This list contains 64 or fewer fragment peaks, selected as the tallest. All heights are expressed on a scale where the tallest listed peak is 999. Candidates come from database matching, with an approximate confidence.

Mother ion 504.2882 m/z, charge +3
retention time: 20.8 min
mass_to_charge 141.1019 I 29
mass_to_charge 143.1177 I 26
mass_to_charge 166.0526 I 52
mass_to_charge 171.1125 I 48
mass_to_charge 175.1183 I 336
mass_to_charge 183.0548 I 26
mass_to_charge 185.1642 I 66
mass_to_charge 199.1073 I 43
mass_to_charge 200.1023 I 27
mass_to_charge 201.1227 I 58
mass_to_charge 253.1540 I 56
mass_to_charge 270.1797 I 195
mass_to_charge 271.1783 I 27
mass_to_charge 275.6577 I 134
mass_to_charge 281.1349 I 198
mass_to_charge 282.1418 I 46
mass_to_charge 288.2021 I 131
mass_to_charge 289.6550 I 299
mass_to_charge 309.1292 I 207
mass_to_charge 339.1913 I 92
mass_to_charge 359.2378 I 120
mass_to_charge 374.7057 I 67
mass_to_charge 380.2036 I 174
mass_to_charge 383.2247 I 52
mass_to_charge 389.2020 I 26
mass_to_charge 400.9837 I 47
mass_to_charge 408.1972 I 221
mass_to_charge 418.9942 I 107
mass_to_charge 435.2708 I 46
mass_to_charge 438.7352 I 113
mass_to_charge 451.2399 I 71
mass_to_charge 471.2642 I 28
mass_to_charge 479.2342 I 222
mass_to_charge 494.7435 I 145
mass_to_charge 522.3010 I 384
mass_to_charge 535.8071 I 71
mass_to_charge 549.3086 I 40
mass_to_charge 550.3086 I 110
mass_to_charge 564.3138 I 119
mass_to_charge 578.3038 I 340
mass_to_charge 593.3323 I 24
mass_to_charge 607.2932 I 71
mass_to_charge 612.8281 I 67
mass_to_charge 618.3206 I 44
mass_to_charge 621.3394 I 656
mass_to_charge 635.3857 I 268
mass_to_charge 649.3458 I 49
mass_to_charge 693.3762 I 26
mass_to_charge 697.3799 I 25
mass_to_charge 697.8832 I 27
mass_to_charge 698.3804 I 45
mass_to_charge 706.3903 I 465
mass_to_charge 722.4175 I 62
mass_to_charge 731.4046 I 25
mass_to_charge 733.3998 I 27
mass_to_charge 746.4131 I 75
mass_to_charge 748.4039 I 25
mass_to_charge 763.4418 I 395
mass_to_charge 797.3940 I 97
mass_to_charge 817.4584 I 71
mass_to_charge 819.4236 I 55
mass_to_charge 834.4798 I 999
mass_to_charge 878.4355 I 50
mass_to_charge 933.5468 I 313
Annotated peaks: 175.1183 is y1 | 288.2021 is y2 | 359.2378 is y3 | 522.3010 is y4 | 635.3857 is y5 | 763.4418 is y6 | 834.4798 is y7 | 933.5468 is y8 | 535.8071 is y9(2+) | 564.3138 is y10(2+) | 621.3394 is y12(2+) | 270.1797 is b2 | 578.3038 is b6 | 289.6550 is b6(2+) | 339.1913 is b7(2+) | 748.4039 is b8 | 374.7057 is b8(2+) | 438.7352 is b9(2+) | 271.1783 is y2-NH3 | 746.4131 is y6-NH3 | 817.4584 is y7-NH3 | 612.8281 is y12-NH3(2+) | 253.1540 is b2-NH3 | 550.3086 is a6 | 143.1177 is internal VA-CO | 171.1125 is internal VA | 200.1023 is internal AQ | 309.1292 is internal GGGH
Peptide: (ac)-VKGGGHVAQIYAIR
Confidence: probable
Chemical formula: C68H111N21O18
Monoisotopic mass: 1509.8416 Da
Precursor mass error: +0.8 ppm
Backbone bonds with an ion: 11 of 13
Protein: Small ribosomal subunit protein uS9 (RPS16, P62249)
Precursor neutral mass: 1509.843 Da

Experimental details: The biological source of the sample is Homo sapiens. The sample: run type: fraction series; strain: Jurkat; material: cell lysate; extract: ubiquitinated peptides (COFRADIC enrichment); method: Q Exactive. Peptides were produced with trypsin as the protease. Fragmentation = HCD.